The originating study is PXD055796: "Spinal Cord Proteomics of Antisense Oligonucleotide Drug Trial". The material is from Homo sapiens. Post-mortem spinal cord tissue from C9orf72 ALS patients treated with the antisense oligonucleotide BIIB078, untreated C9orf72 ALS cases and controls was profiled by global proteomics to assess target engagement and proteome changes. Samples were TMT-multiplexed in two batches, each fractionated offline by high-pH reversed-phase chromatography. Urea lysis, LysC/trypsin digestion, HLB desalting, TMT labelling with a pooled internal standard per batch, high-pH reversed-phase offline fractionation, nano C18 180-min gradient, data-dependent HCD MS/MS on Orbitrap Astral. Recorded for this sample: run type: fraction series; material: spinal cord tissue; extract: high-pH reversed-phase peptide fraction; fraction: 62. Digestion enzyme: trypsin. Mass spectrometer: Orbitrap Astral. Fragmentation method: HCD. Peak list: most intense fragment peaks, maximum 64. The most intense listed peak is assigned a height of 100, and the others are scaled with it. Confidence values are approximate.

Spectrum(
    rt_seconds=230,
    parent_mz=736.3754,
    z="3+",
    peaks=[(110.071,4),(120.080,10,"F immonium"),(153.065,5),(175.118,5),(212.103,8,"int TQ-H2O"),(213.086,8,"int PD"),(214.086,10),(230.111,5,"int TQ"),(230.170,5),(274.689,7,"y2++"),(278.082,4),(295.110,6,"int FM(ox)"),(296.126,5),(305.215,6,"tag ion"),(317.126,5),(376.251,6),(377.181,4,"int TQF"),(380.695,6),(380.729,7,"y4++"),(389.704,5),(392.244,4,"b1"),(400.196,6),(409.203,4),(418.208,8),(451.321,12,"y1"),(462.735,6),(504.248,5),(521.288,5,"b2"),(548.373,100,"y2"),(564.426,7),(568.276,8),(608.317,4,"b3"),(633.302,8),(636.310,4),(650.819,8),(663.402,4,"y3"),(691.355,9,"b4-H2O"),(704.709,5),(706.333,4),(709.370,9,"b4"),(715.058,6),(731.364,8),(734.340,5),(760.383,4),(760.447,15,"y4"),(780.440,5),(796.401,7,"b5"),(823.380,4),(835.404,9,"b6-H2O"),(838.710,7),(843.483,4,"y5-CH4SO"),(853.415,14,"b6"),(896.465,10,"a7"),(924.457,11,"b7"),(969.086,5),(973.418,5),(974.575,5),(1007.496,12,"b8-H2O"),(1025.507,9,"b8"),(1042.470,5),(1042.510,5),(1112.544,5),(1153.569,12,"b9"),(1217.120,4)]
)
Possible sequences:
1) (tmtpro)-SESTSGATQFM(ox)PDPK(tmtpro), confident, 99%
Modifications: a TMTpro tag on the N-terminus, oxidation on M11 and a TMTpro tag on K15; Calculated monoisotopic mass: 2206.1073 Da; Bonds covered: 13 of 14; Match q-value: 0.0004; Taxon: Homo sapiens; Neutral mass: 2206.104 Da